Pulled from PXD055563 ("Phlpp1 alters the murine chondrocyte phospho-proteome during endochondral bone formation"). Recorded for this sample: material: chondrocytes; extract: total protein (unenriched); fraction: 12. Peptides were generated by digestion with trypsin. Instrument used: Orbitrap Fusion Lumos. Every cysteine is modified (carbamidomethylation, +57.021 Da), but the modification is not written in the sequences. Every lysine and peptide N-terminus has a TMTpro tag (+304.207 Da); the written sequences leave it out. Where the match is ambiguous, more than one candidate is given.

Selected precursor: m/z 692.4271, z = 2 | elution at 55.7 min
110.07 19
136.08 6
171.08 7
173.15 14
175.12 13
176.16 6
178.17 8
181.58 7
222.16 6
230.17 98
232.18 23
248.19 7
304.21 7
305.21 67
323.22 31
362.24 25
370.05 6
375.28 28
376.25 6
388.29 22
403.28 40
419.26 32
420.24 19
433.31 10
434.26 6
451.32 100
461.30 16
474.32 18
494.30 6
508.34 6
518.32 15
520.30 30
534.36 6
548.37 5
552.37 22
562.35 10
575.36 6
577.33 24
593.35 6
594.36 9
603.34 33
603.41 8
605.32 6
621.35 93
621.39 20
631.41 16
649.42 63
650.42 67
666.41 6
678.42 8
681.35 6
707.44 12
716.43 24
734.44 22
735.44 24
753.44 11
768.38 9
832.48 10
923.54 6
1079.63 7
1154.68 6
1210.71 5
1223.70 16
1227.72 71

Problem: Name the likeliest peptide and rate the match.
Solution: GVGLSNTK (0.99)

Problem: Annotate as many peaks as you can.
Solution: y1 = 451.32, intact tag = 305.21, b1 = 362.24, y2 = 552.37, b2 = 461.30, b4 = 631.41, b3 = 518.32, y4 = 753.44, a2 = 433.31, b6 = 832.48, a4 = 603.41, y6 = 923.54, y3 = 666.41, y2-18 = 534.36